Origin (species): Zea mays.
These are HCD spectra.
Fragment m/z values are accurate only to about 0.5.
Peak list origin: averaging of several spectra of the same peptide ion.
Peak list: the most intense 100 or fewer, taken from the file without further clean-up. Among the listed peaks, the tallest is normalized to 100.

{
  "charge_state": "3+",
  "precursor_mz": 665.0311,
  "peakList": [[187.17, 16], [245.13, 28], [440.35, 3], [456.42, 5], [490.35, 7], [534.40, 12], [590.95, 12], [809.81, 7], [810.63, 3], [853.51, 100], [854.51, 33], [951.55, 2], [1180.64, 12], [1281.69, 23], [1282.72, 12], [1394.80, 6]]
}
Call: MILQLITLVDPEHEVSR
Confidence: 90%
PTMs: none; Formula: C88H149N23O27S; Calculated monoisotopic mass: 1992.0714 Da; Intensity explained: 88%; Cleavages seen: 7 of 16; Order not shown by the fragments: M1-I2, L3-L5, V9-D10, P11-H13, E14-R17
Ion assignments: b2 = 245.13; y4 = 490.35; y9²⁺ = 534.40; y10²⁺ = 590.95; y7 = 853.51; y7 13C = 854.51; y8-NH3 = 951.55; y10 = 1180.64; y11 = 1281.69; y11 13C = 1282.72; y12 = 1394.80